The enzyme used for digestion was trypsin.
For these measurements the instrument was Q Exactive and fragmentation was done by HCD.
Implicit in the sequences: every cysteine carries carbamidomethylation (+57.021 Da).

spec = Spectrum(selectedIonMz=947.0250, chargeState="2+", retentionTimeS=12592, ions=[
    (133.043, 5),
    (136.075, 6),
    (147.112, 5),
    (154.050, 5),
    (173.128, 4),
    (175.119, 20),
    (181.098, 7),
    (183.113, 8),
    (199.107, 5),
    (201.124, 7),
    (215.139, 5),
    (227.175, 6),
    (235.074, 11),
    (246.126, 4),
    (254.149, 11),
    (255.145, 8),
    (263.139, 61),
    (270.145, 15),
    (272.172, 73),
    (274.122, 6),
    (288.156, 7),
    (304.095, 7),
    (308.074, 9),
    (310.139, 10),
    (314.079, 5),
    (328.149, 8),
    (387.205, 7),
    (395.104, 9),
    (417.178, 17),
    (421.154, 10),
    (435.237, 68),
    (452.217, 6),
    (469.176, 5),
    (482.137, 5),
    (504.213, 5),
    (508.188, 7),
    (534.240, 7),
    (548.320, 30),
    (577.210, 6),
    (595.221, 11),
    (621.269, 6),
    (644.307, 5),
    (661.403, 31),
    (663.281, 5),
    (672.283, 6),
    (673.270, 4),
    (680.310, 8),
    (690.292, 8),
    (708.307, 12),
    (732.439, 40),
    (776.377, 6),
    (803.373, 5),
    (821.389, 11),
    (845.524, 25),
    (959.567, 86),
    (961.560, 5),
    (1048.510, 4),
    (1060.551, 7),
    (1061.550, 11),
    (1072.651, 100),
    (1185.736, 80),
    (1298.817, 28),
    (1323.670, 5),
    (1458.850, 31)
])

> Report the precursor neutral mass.
First m/z − 1.00728, then × 2: 1892.035 Da.

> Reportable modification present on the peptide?
Yes, as follows: oxidation on M4.

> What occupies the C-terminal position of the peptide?
Arginine, written R.

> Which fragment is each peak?
y(1)+ +R (175.12); y(2)+ +P (272.17); y(3)+ +Y (435.24); y(4)+ +L (548.32); y(5)+ +L (661.40); y(6)+ +A (732.44); y(7)+ +L (845.52); y(8)+ +N (959.57); y(9)+ +L (1072.65); y(10)+ +L (1185.74); y(11)+ +L (1298.82); y(12)+ +C (1458.85); b(2)+ +LS (201.12); b(3)+ +S (288.16); b(5)+ +M[+15.9949]C (595.22); b(6)+ +L (708.31); b(7)+ +L (821.39); b(9)+ +LN (1048.51); y(2)-NH3+ (255.15); b(2)-H2O+ (183.11); b(3)-H2O+ (270.15); b(4)-H2O+ (417.18); b(5)-H2O+ (577.21); b(6)-CH4SO+ (644.31); b(6)-H2O+ (690.29); b(7)-H2O+ (803.37); a(2)+ (173.13); a(6)+ (680.31); int. LL (227.18); int. SM[+15.9949] (235.07); int. CL-CO (246.13); int. CL (274.12); int. M[+15.9949]C (308.07); int. CLL (387.21); int. SM[+15.9949]C (395.10); int. M[+15.9949]CL (421.15); int. SSM[+15.9949]C (482.14); int. SM[+15.9949]CL (508.19); int. M[+15.9949]CLL (534.24); immonium C(cam) (133.04); immonium Y (136.08)

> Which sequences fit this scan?
1. LSSM[+15.9949]CLLLNLALLYPR, probability 99%